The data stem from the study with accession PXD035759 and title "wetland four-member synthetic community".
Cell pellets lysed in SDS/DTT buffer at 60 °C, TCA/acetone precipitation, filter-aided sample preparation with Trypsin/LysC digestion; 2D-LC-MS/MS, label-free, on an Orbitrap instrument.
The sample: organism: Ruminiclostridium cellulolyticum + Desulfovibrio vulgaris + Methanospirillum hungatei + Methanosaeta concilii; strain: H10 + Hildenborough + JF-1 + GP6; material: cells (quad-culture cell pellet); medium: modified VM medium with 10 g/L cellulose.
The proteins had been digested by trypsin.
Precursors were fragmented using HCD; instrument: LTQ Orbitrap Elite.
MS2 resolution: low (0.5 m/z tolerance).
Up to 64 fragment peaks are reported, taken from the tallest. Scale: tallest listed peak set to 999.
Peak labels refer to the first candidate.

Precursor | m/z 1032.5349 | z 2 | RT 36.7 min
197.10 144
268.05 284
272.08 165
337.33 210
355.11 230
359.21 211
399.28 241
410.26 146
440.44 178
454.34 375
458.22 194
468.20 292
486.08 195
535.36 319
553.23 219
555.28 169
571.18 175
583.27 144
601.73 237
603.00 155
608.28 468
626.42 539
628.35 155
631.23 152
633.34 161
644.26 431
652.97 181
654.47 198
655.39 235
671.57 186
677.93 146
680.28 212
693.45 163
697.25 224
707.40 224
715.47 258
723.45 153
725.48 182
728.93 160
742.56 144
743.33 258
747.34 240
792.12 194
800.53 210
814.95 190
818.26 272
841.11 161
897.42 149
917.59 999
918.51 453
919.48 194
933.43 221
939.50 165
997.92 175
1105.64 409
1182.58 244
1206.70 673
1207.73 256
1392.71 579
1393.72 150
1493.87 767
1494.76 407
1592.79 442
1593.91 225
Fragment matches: {"633.34": "y6", "747.34": "y7", "818.26": "y8", "933.43": "y9", "1105.64": "y11", "1206.70": "y12", "1392.71": "y13", "1493.87": "y14", "1592.79": "y15", "272.08": "b3", "571.18": "b6", "800.53": "y8-18", "355.11": "b4-18", "454.34": "b5-18", "654.47": "b7-18", "553.23": "b6-18 or y11^2", "1207.73": "y12 iso1", "1393.72": "y13 iso1", "1494.76": "y14 iso1", "1593.91": "y15 iso1"}
Peptide candidates: {"LGTTVVTWTATDANGNTITK": "near certain, 99%"}
Modifications: none
Theoretical neutral mass: 2063.0535 Da
Precursor error: +0.8 ppm
Explained intensity: 38%
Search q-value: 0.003
Taxon: Ruminiclostridium cellulolyticum
Order not shown by the fragments: L1-T3, T4-V5, A10-T11, G15-K20